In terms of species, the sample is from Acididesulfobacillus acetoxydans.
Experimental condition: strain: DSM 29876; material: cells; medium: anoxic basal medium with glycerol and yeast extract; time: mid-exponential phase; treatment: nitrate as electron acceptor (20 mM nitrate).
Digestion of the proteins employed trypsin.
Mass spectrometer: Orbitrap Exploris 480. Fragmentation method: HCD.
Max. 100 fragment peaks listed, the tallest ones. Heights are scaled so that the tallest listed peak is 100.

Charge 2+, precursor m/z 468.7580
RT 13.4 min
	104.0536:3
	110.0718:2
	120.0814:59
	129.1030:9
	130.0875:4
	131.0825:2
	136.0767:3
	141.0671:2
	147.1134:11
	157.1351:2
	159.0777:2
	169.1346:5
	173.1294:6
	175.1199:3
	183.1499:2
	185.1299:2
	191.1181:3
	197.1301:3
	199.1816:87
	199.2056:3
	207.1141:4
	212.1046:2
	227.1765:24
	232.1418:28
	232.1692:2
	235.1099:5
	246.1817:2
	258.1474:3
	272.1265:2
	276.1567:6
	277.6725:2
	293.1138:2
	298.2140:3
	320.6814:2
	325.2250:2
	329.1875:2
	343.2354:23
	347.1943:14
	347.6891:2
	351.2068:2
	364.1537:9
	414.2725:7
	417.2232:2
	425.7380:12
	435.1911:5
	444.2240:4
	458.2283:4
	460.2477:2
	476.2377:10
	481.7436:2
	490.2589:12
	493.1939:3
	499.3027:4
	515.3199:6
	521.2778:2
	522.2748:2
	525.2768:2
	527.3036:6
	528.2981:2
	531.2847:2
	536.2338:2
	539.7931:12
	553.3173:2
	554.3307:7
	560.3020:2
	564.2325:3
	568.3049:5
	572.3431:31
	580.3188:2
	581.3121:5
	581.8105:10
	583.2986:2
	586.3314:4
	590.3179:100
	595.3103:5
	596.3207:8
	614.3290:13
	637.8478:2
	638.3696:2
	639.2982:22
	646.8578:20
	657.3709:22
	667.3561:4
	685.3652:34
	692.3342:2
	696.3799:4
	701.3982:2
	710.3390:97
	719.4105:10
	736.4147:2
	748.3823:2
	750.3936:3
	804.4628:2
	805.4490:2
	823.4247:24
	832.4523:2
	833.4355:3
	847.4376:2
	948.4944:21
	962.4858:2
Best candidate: LLAYEAEK, probability 99%
Modifications: none | Formula: C43H69N9O14 | Monoisotopic mass: 935.4964 Da | Mass error: +5.4 ppm | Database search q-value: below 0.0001 | Protein: CRISPR-associated protein TM1802 (DEACI_0127, A0A8S0Y048) | Taxon: Acididesulfobacillus acetoxydans | Order not shown by the fragments: none
Identified fragments:
- 147.1134: y1
- 276.1567: y2
- 347.1943: y3
- 476.2377: y4
- 639.2982: y5
- 710.3390: y6
- 823.4247: y7
- 227.1765: b2
- 298.2140: b3
- 590.3179: b5
- 129.1030: y1-H2O
- 130.0875: y1-NH3
- 258.1474: y2-H2O
- 329.1875: y3-H2O
- 458.2283: y4-H2O
- 692.3342: y6-H2O
- 199.1816: a2
- 460.2477: parent-NH3²⁺
- 207.1141: AY-CO internal
- 235.1099: AY internal
- 293.1138: YE internal
- 364.1537: AYE internal
- 435.1911: AYEA internal
- 493.1939: YEAE internal
- 136.0767: Y immonium
Apparently also in the isolation window: ALRGESAFGTAPVK (3+), giving b2 185.1299, y2 246.1817, y3 343.2354, y4 414.2725, y5 515.3199, y6 572.3431, b6 614.3290, b7 685.3652, y7 719.4105